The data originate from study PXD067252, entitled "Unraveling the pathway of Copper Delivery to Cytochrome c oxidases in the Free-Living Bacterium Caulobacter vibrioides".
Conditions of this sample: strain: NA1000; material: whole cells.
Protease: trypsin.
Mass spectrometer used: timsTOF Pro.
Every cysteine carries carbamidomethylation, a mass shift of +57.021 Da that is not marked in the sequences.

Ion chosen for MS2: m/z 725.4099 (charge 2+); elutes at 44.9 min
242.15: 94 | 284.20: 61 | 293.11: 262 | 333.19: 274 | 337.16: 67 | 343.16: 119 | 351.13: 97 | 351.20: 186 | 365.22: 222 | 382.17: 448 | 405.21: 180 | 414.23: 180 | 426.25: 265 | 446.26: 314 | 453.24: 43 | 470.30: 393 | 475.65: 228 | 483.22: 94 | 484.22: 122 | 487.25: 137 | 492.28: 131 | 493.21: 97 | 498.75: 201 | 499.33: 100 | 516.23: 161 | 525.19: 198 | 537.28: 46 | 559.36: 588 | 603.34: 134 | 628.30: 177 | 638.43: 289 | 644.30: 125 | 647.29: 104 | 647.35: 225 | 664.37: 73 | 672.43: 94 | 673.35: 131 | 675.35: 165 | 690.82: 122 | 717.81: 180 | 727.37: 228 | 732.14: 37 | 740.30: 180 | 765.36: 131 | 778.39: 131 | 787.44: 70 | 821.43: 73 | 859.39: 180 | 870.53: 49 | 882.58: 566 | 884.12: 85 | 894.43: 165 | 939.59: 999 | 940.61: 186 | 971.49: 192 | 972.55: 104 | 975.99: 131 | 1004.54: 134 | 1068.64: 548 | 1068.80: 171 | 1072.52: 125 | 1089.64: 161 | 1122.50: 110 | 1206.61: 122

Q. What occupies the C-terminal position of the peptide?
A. Arginine, R.

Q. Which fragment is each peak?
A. y3 333.19; b3 382.17; y9(2+) 470.30; b4-H2O 493.21; y5 559.36; b6-H2O 647.29; y6 672.43; b7 778.39; y8 882.58; y9 939.59; b9 1004.54; y10 1068.64

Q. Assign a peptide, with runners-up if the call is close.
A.
  AFYEGPILILSAR [very strong, 99%]

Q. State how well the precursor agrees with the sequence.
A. The calculated m/z is 725.4087, so the error is +1.7 ppm.